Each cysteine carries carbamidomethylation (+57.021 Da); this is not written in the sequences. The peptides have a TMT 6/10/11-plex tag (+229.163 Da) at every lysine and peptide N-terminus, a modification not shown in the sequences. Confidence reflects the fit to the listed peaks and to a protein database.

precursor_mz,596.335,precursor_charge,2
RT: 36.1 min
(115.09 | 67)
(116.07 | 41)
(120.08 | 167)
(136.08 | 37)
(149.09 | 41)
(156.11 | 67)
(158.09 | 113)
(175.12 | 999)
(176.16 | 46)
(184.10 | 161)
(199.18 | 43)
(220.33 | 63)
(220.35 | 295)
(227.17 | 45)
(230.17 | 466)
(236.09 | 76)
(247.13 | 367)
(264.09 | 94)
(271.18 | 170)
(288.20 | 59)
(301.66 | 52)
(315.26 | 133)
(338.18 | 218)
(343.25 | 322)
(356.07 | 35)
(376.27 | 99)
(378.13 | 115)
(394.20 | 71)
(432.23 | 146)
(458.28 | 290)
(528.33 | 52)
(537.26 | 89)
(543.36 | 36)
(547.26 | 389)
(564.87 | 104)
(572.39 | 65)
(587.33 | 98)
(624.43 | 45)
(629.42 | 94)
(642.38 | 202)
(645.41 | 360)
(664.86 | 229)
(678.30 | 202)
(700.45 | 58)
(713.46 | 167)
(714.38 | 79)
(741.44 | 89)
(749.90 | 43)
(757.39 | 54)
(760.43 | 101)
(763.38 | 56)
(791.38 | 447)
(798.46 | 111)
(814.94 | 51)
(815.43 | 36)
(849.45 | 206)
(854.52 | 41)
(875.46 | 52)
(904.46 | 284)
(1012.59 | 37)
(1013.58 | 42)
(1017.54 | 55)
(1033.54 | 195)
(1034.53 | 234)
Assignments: y1 at 175.12, y2 at 288.20, y5 at 645.41, y6 at 760.43, y7 at 875.46, b2 at 432.23, b3 at 547.26, b4 at 678.30, b5 at 791.38, b6 at 904.46, b7 at 1017.54, y1-NH3 at 158.09, y2-NH3 at 271.18, a5 at 763.38, parent-H2O++ at 587.33, whole tag at 230.17
Proposed peptide: SDDMLIIR
Posterior probability: 99%
Alternative assignments: none
Mods: only the fixed ones
Stretches of unproven order: none

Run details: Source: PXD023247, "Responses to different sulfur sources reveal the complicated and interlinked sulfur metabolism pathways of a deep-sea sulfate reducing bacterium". Sample organism: Oceanidesulfovibrio marinus. Experimental condition: run type: fraction series; strain: CS1; material: cells. Digestion enzyme: trypsin. MS instrument: Q Exactive Plus | fragmentation: HCD.